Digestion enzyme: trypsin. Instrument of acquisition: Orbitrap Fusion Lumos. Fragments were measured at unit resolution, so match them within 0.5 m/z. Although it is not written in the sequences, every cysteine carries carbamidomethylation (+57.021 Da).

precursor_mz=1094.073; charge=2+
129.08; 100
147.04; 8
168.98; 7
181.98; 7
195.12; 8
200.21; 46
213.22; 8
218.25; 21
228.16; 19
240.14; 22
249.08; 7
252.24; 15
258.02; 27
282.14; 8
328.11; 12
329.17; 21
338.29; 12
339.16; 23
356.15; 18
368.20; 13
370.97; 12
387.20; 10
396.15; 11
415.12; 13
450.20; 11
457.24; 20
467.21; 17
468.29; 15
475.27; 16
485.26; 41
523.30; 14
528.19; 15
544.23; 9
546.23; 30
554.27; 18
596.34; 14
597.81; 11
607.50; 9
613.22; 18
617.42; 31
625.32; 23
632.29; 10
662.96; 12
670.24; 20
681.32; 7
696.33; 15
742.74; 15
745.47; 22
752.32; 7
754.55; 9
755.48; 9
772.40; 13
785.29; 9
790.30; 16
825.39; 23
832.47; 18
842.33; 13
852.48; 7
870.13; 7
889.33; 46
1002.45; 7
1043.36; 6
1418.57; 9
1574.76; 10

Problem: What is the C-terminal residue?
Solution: It is lysine (K).

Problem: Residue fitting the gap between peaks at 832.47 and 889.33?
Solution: A residue mass of 57.02, that of glycine (G), matches the observed gap of 56.86.

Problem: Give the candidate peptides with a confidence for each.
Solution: NLKEQGVTFPAIGSQAAEQAK
Match probability: 0.99

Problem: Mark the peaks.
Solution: 129.08 y1-H2O+ | 200.21 a2+ | 889.33 y9+ | 485.26 b4+ | 617.42 y6+ | 546.23 y5+ | 339.16 b3-NH3+ | 745.47 y7+ | 329.17 y3-NH3+ | 218.25 y2+ | 457.24 a4+ or y4-H2O+ | 670.24 b6+ | 228.16 b2+ | 613.22 b5+ | 832.47 y8+ | 356.15 b3+ | 467.21 b4-H2O+ | 475.27 y4+ | 528.19 y5-H2O+ or y11-H2O++ | 596.34 b5-NH3+ | 842.33 a8+ | 338.29 b3-H2O+ | 328.11 a3+ or y3-H2O+ | 1574.76 y16+ | 1418.57 y14+ | 147.04 y1+ | 1002.45 y10+ | 752.32 b7-NH3+ | 852.48 b8-H2O+